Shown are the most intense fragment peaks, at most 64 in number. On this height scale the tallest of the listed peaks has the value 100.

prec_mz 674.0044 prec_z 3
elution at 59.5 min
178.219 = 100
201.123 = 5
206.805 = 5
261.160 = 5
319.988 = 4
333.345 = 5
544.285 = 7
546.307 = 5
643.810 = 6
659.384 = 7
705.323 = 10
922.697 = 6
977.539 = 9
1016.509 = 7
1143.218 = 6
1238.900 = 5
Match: RLEFLWNNK(+114.04)DTAENR (confidence 60%)
Fragment annotation: 705.323 = y6 | 659.384 = b5 | 546.307 = b4

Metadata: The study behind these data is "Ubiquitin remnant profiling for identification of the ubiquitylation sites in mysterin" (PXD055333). The analysed material came from Homo sapiens. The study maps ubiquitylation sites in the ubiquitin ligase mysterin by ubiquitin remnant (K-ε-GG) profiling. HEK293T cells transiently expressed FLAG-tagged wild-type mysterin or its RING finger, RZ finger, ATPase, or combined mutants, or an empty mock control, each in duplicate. Conditions of this sample: strain: HEK293T; material: cells; genotype: mysterin wild type overexpression; extract: K-ε-GG ubiquitin remnant peptide enrichment. The digesting enzyme was trypsin. Data were collected with HCD fragmentation on Orbitrap Fusion Lumos.